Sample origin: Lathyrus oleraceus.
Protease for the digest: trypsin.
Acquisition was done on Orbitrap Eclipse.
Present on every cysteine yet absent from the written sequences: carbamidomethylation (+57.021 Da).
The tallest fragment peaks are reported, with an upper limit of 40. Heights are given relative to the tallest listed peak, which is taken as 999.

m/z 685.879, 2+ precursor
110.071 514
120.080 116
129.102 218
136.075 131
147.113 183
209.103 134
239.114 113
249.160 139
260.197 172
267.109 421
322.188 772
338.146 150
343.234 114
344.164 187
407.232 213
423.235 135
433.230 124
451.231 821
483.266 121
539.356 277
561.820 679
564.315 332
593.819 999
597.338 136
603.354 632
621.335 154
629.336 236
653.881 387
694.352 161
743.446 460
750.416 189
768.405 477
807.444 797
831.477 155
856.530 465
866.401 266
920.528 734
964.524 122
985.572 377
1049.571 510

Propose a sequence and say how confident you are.
LAHEIGFPVM[+15.9949]IK, probability 0.99

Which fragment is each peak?
147.11: y1, 260.20: y2, 407.23: y3, 603.35: y5, 750.42: y6, 807.44: y7, 920.53: y8, 1049.57: y9, 593.82: y10(2+), 629.34: y11(2+), 322.19: b3, 451.23: b4, 564.32: b5, 621.34: b6, 768.41: b7, 433.23: b8(2+), 964.52: b9, 129.10: y1-H2O, 343.23: y3-CH4SO, 539.36: y5-CH4SO, 743.45: y7-CH4SO, 856.53: y8-CH4SO, 985.57: y9-CH4SO, 561.82: y10-CH4SO(2+), 597.34: y11-CH4SO(2+), 423.24: a4, 653.88: prec-CH4SO(2+), 209.10: internal AH, 239.11: internal HE-CO, 267.11: internal HE, 338.15: internal AHE, 344.16: internal PVM[+15.9949], 110.07: imm(H), 120.08: imm(F)